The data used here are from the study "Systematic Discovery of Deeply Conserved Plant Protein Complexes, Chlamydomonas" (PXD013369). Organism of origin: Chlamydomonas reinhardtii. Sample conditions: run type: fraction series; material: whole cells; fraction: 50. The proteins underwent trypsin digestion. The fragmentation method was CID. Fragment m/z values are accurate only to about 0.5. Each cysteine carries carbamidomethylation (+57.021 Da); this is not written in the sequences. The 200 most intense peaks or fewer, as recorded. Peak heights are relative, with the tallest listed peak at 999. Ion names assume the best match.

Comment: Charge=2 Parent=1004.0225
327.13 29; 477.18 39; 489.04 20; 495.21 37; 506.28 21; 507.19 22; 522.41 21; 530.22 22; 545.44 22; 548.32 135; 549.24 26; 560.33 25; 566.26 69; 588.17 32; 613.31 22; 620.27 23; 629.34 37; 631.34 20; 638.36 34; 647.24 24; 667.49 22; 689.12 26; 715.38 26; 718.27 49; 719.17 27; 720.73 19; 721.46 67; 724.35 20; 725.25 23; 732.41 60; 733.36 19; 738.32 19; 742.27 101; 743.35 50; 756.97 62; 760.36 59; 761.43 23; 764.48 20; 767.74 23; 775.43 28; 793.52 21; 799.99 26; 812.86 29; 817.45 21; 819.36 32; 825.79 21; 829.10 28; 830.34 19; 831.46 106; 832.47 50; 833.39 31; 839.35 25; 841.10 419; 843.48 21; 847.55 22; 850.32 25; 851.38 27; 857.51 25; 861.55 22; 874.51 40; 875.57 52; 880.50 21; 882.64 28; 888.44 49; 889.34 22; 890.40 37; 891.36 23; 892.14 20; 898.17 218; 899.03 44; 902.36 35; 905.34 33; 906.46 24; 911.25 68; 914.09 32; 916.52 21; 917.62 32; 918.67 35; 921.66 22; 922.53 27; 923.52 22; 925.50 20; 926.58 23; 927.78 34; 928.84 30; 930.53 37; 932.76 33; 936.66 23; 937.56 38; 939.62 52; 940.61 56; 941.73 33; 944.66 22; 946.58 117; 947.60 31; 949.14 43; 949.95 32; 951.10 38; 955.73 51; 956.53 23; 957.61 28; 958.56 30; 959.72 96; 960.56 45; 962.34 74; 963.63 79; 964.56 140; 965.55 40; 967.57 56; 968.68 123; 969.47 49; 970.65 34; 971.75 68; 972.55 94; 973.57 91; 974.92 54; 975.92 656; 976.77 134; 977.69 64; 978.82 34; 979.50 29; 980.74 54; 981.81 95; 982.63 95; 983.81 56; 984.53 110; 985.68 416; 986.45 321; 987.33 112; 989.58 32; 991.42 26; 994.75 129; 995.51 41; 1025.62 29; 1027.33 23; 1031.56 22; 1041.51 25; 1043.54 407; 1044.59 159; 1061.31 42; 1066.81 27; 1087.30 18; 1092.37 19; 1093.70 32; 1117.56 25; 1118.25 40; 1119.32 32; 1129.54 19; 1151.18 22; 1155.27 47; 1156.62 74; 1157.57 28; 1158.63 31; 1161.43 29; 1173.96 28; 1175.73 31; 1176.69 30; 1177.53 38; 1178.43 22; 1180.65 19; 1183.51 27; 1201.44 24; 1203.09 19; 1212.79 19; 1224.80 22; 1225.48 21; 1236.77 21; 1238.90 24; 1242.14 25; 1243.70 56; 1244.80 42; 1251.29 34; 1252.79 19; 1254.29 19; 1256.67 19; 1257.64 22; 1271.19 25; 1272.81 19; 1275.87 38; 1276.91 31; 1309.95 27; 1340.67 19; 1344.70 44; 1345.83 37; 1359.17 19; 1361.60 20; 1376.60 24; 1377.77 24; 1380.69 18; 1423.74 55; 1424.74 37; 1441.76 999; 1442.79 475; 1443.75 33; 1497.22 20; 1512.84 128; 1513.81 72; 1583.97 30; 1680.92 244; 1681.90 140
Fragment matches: 1441.76 -> y15, 1442.79 -> y15 M+1, 841.10 -> y18(2+), 1043.54 -> y11, 1680.92 -> y18, 1044.59 -> y11 M+1, 964.56 -> b11, 1681.90 -> y18 M+1, 548.32 -> b7-H2O, 1512.84 -> y16, 968.68 -> y21(2+), 946.58 -> y10 or b11-H2O, 831.46 -> y9, 959.72 -> y21-H2O(2+), 1156.62 -> y12, 1513.81 -> y16 M+1, 566.26 -> b7, 732.41 -> y8, 1243.70 -> y13, 1423.74 -> y15-H2O, 832.47 -> y9 M+1, 1344.70 -> y14, 1244.80 -> y13 M+1, 965.55 -> b11 M+1, 495.21 -> b6, 1345.83 -> y14 M+1, 1158.63 -> b13-H2O, 327.13 -> b4, 1157.57 -> y12 M+1, 851.38 -> b10, 715.38 -> y8-NH3, 549.24 -> b7-H2O M+1, 560.33 -> y6, 1257.64 -> b14-H2O, 631.34 -> y7, 733.36 -> y8 M+1
Putative peptide: APGTPAAPTSLPDVTASTGPAK
Probability: 99%
Theoretical neutral mass: 2006.0320 Da; Matched intensity: 39%; Cleavages seen: 12 of 21; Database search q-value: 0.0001; Source protein: Pseudouridine synthase I TruA alpha/beta domain-containing protein (CHLRE_16g691900v5, A0A2K3CSL6); Precursor neutral mass: 2006.030 Da